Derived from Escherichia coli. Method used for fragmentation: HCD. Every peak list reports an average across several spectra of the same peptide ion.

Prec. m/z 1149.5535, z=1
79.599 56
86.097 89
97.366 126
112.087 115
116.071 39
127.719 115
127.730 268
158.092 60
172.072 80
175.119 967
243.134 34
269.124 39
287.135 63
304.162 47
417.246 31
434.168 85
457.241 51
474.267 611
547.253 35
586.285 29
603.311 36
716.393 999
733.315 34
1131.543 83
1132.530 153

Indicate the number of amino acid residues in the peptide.
Number of residues: 10.

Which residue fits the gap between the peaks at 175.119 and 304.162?
The observed gap, 129.043, agrees with the residue mass of glutamate (E), 129.043.

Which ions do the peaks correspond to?
- L/I immonium, 86.10
- R-NH3 immonium, 112.09
- b2+, 172.07
- y1+, 175.12
- int LE, 243.13
- y2+, 304.16
- y3+, 417.25
- b4+, 434.17
- y4+, 474.27
- b5+, 547.25
- y5-NH3+, 586.29
- y5+, 603.31
- y6+, 716.39
- b7+, 733.32
- p-H2O+, 1131.54
- p-NH3+, 1132.53

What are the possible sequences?
GNFDLEGLER
How sure: 0.99

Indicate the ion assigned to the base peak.
m/z 716.393 is due to y6+, that is, the last 6 residues (LEGLER), charge 1+.

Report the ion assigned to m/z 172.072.
The ion observed at m/z 172.072 is b2+. It represents the first 2 residues (GN), charge 1+.

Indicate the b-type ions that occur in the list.
b2, b4, b5 and b7.